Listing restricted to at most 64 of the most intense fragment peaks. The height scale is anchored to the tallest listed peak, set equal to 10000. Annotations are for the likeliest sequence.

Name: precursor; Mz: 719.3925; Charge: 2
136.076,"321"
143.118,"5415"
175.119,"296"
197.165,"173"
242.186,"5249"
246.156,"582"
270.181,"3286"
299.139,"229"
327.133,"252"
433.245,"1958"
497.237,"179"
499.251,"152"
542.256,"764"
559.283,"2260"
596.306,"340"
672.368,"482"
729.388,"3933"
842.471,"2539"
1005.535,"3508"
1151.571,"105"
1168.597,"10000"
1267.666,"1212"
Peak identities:
mz,ion
136.076,imm. Y
143.118,a1
175.119,y1
242.186,a2
246.156,y2
270.181,b2
299.139,internal YY-CO
327.133,internal YY
433.245,b3
497.237,internal YYLG
542.256,y5-NH3
559.283,y5
596.306,b4
672.368,y6
729.388,y7
842.471,y8
1005.535,y9
1151.571,y10-NH3
1168.597,y10
1267.666,y11
Best hit: [+57.0215]-IVYYLGIPSEAR
How sure: 80%

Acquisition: The sample under study is from Apis mellifera. Sample details: material: crude venom. Proteins were cut into peptides with trypsin. The data come from Q Exactive HF-X.